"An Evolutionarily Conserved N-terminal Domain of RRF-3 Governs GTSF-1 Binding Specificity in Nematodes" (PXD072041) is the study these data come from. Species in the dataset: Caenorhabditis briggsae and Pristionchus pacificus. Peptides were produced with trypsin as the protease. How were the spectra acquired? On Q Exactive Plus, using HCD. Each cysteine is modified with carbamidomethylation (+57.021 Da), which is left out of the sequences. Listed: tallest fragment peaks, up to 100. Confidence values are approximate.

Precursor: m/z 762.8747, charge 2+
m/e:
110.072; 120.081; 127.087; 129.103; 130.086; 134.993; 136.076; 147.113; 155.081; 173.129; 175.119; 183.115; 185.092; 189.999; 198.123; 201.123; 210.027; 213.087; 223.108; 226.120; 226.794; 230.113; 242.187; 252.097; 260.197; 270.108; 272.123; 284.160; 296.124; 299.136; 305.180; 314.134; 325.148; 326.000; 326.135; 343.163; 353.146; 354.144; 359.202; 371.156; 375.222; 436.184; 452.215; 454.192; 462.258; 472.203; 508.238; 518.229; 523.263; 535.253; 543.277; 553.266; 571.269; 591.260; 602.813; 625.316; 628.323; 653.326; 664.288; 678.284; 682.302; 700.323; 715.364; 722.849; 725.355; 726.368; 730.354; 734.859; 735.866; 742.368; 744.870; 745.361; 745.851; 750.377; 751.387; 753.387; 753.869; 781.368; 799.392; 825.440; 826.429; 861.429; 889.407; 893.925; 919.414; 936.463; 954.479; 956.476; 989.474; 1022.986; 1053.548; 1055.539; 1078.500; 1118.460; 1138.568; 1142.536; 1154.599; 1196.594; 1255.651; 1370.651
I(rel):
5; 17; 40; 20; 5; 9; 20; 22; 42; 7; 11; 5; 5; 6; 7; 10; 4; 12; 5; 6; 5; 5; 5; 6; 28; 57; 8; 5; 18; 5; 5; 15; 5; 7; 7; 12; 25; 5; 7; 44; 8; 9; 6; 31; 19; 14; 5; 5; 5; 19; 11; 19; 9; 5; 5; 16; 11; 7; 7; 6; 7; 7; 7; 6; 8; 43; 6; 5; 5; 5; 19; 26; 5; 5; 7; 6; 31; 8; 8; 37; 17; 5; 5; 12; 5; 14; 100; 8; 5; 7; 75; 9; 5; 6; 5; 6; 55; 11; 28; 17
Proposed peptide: GPDTTVEVTYSDLK
Estimated confidence: confident, 99%
Modifications: none; Chemical formula: C66H105N15O26; Calculated monoisotopic mass: 1523.7355 Da; Precursor error: -0.4 ppm; Matched intensity: 70%; Bond coverage: 12 of 13; Protein: Glycogen synthase kinase-3 (WBGene00098103, A0A2A6BMW0); Protein positions: 27-40; Taxon: Pristionchus pacificus; Neutral mass: 1523.735 Da; Residues whose order the peaks leave open: G1-P2
Labelled peaks:
* 127.087 = a2
* 129.103 = y1-H2O
* 130.086 = y1-NH3
* 136.076 = Imm-Y
* 147.113 = y1
* 155.081 = b2
* 173.129 = internal TV-CO
* 183.115 = internal TV-H2O
* 185.092 = internal PD-CO
* 201.123 = internal TV
* 213.087 = internal PD
* 242.187 = y2-H2O
* 252.097 = b3-H2O
* 260.197 = y2
* 270.108 = b3
* 296.124 = internal PDT-H2O
* 314.134 = internal PDT
* 343.163 = a4
* 353.146 = b4-H2O
* 371.156 = b4
* 375.222 = y3
* 454.192 = b5-H2O
* 462.258 = y4
* 472.203 = b5
* 543.277 = a6
* 553.266 = b6-H2O
* 571.269 = b6
* 625.316 = y5
* 628.323 = y11++
* 682.302 = b7-H2O
* 700.323 = b7
* 725.355 = y13-H2O++
* 726.368 = y6
* 753.869 = precursor-H2O++
* 781.368 = b8-H2O
* 799.392 = b8
* 825.440 = y7
* 936.463 = y8-H2O
* 954.479 = y8
* 1053.548 = y9
* 1154.599 = y10
* 1255.651 = y11
* 1370.651 = y12